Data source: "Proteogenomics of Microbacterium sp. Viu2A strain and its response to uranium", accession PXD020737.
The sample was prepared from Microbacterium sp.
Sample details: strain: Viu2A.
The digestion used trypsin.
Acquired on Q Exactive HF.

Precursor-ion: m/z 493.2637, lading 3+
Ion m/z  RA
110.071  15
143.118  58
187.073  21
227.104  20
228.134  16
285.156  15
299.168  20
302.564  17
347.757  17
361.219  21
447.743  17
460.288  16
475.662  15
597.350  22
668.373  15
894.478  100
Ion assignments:
| m/z | ion |
|---|---|
| 361.219 | y3 |
| 460.288 | y4 |
| 597.350 | y5 |
| 894.478 | y8 |
| 447.743 | y8^2 |
| 187.073 | b2 |
| 227.104 | int PE |
| 228.134 | int VQ |
| 285.156 | int VQG |
| 110.071 | imm H |
Proposed peptide: ADVQGLPEAHVVSR
Assignment confidence: high, 90%
Calculated mass: 1476.7685 Da; Precursor error: +0.5 ppm; Intensity explained: 65%; Backbone bonds with an ion: 5 of 13; From protein: NRDE family protein (NMQ05_16665, A0ACD4B5Q3); Location: 71-84; Observed mass: 1476.769 Da